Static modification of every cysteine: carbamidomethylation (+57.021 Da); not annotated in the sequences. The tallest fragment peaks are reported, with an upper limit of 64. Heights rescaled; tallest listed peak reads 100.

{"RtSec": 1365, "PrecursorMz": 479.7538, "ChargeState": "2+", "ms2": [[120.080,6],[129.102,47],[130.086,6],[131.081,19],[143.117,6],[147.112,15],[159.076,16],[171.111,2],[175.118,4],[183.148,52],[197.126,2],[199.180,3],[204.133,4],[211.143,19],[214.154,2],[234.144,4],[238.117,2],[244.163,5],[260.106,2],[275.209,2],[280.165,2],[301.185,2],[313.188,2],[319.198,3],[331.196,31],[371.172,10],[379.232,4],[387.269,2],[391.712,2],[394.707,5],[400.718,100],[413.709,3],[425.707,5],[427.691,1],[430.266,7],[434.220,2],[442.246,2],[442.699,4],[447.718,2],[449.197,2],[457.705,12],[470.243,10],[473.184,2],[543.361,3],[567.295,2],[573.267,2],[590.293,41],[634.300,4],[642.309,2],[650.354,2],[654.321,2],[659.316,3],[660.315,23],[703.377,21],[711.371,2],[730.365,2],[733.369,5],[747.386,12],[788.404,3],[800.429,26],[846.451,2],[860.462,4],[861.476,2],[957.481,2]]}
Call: GTPICVPSK (prob. 0.99)
Molecular formula: C41H71N11O13S
Calculated monoisotopic mass: 957.4954 Da
Precursor mass error: -2.4 ppm
Matched intensity: 74%
Protein match: Eukaryotic translation initiation factor 5B (iffb-1, G5EGT7)
Location: 976-984
Protein's organism: Caenorhabditis elegans
Order taken from the database: G1-T2
Fragment annotation: [(147.112, "y1 +K"), (234.144, "y2 +S"), (331.196, "y3 +P"), (430.266, "y4 +V"), (590.293, "y5 +C"), (703.377, "y6 +I"), (800.429, "y7 +P"), (400.718, "y7²⁺"), (159.076, "b2 +GT"), (129.102, "y1-H2O"), (130.086, "y1-NH3"), (313.188, "y3-H2O"), (573.267, "y5-NH3"), (391.712, "y7-H2O²⁺"), (238.117, "b3-H2O"), (131.081, "a2"), (183.148, "internal PI-CO"), (197.126, "internal VP"), (211.143, "internal PI"), (260.106, "internal CV"), (371.172, "internal PIC"), (470.243, "internal PICV"), (567.295, "internal PICVP"), (654.321, "internal PICVPS")]

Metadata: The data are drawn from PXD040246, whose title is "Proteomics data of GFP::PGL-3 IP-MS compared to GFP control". In terms of species, the sample is from Caenorhabditis elegans. The sample: material: embryos; treatment: heat stress (26 °C); extract: GFP-Trap immunoprecipitation. Proteolysis was carried out with trypsin. Precursors were fragmented using HCD; instrument: Orbitrap Exploris 480.